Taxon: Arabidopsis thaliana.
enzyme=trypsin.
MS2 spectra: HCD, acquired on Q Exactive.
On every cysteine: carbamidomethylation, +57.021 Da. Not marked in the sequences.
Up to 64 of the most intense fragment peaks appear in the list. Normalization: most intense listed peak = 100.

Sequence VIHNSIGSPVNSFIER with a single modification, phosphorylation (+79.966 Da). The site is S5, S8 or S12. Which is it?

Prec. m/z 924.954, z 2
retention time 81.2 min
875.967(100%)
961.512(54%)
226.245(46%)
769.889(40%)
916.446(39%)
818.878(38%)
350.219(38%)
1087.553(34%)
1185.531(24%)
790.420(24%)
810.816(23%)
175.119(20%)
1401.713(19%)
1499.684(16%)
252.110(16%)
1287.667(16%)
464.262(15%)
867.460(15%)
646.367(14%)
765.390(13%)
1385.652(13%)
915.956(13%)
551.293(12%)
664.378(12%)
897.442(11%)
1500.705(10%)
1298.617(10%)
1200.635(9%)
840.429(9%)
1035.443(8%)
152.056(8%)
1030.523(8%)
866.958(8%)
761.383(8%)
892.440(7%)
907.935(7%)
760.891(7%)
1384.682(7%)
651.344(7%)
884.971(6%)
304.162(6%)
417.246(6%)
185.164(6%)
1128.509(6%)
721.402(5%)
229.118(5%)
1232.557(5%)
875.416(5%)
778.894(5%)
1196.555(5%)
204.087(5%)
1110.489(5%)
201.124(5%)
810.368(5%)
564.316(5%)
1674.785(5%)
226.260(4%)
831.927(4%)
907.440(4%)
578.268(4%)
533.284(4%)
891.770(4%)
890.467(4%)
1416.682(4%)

The modification is assigned to S8: VIHNSIGS[+79.9663]PVNSFIER. The modification must be on S8, not on S5, to fit b5 at 551.293, b6 at 664.378 and y10 at 1185.531. Localization to S8 is in line with y5 at 651.344, y6 at 765.390 and y8 at 961.512; localization to S12 is not.

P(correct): 0.99
Fragment matches: 175.119: y1; 185.164: a2; 201.124: int. SI; 252.110: int. HN; 304.162: y2; 350.219: b3; 417.246: y3; 464.262: b4; 533.284: b5-H2O; 551.293: b5; 564.316: y4; 646.367: b6-H2O; 651.344: y5; 664.378: b6; 721.402: b7; 765.390: y6; 769.889: y14-H3PO4 2+; 790.420: b8-H3PO4; 810.368: y14-NH3 2+; 818.878: y14 2+; 875.416: y15 2+; 875.967: parent-H3PO4 2+; 915.956: parent-H2O 2+; 916.446: parent-NH3 2+; 961.512: y8; 1030.523: y9-H3PO4; 1087.553: y10-H3PO4; 1110.489: y9-H2O; 1128.509: y9; 1185.531: y10; 1200.635: y11-H3PO4; 1287.667: y12-H3PO4; 1298.617: y11; 1385.652: y12; 1401.713: y13-H3PO4; 1499.684: y13; 1674.785: b15